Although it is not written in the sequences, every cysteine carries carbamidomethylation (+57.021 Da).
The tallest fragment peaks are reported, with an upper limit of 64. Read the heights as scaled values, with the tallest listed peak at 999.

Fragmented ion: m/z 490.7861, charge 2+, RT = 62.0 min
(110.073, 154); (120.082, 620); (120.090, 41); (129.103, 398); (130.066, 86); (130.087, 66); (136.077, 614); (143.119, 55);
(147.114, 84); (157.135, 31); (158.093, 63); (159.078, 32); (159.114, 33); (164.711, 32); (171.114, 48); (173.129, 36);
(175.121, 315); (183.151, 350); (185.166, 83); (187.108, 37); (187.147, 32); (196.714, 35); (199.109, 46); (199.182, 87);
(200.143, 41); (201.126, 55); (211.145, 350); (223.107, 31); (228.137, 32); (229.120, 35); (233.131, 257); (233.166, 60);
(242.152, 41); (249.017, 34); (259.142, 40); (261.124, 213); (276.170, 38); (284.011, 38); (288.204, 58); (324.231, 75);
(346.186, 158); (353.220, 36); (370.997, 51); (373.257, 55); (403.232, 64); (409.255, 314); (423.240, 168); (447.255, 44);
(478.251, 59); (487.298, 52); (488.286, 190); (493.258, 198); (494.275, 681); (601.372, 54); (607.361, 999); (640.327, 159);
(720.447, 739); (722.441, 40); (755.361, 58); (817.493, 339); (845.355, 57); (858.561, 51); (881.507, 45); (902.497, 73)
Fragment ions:
607.361: y5
720.447: y6
494.275: y4
120.082: immonium F
136.077: immonium Y
183.151: int(PL-CO)
211.145: int(PL)
817.493: y7
175.121: y1
409.255: y7++
233.131: a2
261.124: b2
423.240: y3
324.231: int(PLL)
158.093: y1-NH3
487.298: b4
259.142: y2-NH3
276.170: y2
Hits:
1. YPLLAFTR (confidence 0.99)
Modified residues: none | Molecular formula: C48H73N11O11 | Intensity explained: 66% | Cleavages seen: 7 of 7 | Observed mass: 979.558 Da

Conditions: The sample was sourced from Homo sapiens. The technique used to fragment the peptides was HCD.